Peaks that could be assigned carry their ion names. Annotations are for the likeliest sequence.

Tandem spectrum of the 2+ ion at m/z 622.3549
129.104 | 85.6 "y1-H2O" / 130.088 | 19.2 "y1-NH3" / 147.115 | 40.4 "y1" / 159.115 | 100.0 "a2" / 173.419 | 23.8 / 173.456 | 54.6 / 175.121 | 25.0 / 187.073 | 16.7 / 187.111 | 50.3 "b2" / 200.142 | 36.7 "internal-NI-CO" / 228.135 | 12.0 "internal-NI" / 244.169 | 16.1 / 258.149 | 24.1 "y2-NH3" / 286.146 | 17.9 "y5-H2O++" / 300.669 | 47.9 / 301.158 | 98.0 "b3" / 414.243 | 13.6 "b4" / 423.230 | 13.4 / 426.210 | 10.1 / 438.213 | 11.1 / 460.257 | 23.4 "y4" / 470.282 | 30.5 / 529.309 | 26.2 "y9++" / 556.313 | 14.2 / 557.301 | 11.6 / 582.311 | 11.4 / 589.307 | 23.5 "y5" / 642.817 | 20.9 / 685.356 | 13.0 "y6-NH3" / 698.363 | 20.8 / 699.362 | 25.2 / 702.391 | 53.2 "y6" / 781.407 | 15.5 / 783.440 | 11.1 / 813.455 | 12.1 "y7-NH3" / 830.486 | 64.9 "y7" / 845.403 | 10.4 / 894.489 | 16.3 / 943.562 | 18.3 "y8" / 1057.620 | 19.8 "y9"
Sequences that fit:
#1 SVNIKIENAQK (very high)
Modifications: none | Formula: C53H94N16O18 | Calculated mass: 1242.6932 Da | Precursor mass error: +1.6 ppm | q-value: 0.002 | Observed mass: 1242.695 Da

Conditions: Sample organism: Fusobacterium nucleatum subsp. nucleatum ATCC 23726. Sample details: strain: ATCC 23726. The protease used was trypsin. Fragmentation by HCD; spectra measured on Orbitrap Fusion.